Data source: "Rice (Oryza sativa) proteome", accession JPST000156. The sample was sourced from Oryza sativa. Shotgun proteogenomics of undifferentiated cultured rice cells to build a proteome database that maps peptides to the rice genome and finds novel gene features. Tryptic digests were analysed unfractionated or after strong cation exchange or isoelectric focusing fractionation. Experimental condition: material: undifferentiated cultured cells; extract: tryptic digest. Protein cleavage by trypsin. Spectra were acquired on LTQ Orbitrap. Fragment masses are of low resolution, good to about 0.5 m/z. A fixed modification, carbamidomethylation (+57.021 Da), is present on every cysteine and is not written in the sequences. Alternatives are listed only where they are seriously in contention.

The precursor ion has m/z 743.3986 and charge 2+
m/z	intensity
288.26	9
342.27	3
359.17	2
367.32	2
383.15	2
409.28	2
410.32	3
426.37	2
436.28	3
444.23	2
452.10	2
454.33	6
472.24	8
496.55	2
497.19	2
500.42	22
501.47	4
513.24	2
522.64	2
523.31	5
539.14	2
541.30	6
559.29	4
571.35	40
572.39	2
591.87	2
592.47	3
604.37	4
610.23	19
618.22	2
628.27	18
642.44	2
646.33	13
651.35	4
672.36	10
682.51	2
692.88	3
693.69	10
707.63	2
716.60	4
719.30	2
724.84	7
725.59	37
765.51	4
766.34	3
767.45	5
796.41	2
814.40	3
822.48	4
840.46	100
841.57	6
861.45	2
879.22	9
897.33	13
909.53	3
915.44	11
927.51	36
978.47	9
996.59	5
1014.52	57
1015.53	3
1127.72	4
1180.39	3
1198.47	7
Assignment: LASSLSSPATPADLR (firm, 99%)
Modified residues: none
Formula: C63H108N18O23
Calculated monoisotopic mass: 1484.7835 Da
Precursor error: -0.6 ppm
Share of listed intensity explained: 66%
Cleavages seen: 8 of 14
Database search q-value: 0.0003
Observed mass: 1484.783 Da
Order taken from the database: L1-A2, P8-A9, P11-D13, L14-R15
Matched peaks:
mz,ion
288.26,y2
571.35,y5
672.36,y6
840.46,y8
927.51,y9
1014.52,y10
1127.72,y11
651.35,y13++
359.17,b4
472.24,b5
559.29,b6
646.33,b7
814.40,b9
915.44,b10
1198.47,b13
822.48,y8-H2O
909.53,y9-H2O
996.59,y10-H2O
454.33,b5-H2O
541.30,b6-H2O
628.27,b7-H2O
796.41,b9-H2O
897.33,b10-H2O
444.23,a5
572.39,y5 isotope
841.57,y8 isotope
1015.53,y10 isotope